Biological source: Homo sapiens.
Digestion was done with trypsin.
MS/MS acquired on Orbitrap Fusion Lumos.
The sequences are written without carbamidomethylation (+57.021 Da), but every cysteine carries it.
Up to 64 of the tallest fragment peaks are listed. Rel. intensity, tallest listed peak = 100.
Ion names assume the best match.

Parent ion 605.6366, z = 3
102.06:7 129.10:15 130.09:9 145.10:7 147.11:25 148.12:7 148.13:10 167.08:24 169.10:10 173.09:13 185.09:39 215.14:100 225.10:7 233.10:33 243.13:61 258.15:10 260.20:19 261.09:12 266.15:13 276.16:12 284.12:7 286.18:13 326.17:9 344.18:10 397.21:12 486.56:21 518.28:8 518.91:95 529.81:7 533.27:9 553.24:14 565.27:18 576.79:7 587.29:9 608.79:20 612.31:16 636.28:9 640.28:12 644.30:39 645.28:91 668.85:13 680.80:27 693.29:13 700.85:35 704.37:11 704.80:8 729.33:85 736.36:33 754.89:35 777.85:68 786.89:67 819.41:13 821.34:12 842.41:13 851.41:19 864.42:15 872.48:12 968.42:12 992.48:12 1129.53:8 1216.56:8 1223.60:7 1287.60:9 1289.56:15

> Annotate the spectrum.
147.11 y1 | 260.20 y2 | 518.28 y4 | 864.42 y7 | 992.48 y8 | 1129.53 y9 | 565.27 y9++ | 1216.56 y10 | 608.79 y10++ | 1287.60 y11 | 644.30 y11++ | 700.85 y12++ | 786.89 y14++ | 851.41 y15++ | 243.13 b2 | 344.18 b3 | 129.10 y1-H2O | 130.09 y1-NH3 | 533.27 y9-CH4SO++ | 576.79 y10-CH4SO++ | 1223.60 y11-CH4SO | 612.31 y11-CH4SO++ | 668.85 y12-CH4SO++ | 754.89 y14-CH4SO++ | 819.41 y15-CH4SO++ | 842.41 y15-H2O++ | 326.17 b3-H2O | 397.21 b4-H2O | 215.14 a2 | 286.18 TAI internal | 102.06 immonium E

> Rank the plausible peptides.
LETAIASHQQAM[+15.9949]EELK
Assignment confidence: near certain, 99%
Close rivals: none

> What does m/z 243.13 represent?
The peak at m/z 243.13 belongs to b2, i.e. the first 2 residues (LE), charge 1+.

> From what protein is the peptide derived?
CAP-Gly domain-containing linker protein 1 (CLIP1, P30622), residues 627 to 642.

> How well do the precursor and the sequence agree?
m/z (calc) = 605.6366; error = 0.0 ppm.